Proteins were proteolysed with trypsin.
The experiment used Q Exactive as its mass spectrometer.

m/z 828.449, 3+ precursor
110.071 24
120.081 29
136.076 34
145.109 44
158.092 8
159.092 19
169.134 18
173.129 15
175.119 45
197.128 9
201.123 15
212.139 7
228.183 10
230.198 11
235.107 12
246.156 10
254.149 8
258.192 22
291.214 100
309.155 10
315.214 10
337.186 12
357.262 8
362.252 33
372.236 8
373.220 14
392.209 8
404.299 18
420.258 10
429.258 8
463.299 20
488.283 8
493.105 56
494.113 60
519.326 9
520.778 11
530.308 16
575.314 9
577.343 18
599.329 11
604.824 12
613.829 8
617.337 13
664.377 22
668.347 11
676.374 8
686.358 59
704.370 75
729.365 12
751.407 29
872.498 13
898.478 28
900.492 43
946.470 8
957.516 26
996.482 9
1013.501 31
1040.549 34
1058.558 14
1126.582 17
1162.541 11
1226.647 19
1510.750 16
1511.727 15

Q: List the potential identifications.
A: [iTRAQ4plex]-IGNTSSPVGTVSLIDFSSNTAK[iTRAQ4plex]
Certainty: 99%

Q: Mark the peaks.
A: F immonium (120.081); tag ion (145.109); PV-CO internal (169.134); TV-CO internal (173.129); PV internal (197.128); TV internal (201.123); a1 (230.198); FS internal (235.107); PVG internal (254.149); b1 (258.192); y1 (291.214); b2 (315.214); y2 (362.252); b3 (429.258); y3 (463.299); b4 (530.308); y4 (577.343); b5-H2O (599.329); b5 (617.337); y5 (664.377); a6 (676.374); b6-H2O (686.358); b6 (704.370); y6 (751.407); a8 (872.498); y7 (898.478); b8 (900.492); b9 (957.516); y8-NH3 (996.482); y8 (1013.501); b10-H2O (1040.549); b10 (1058.558); y9 (1126.582); b12-H2O (1226.647)

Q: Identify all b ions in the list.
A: b1, b2, b3, b4, b5, b6, b8, b9 and b10.

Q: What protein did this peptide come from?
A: Calcium-binding and spermatid-specific protein 1 (Cabs1, Q8C633), residues 118 to 139.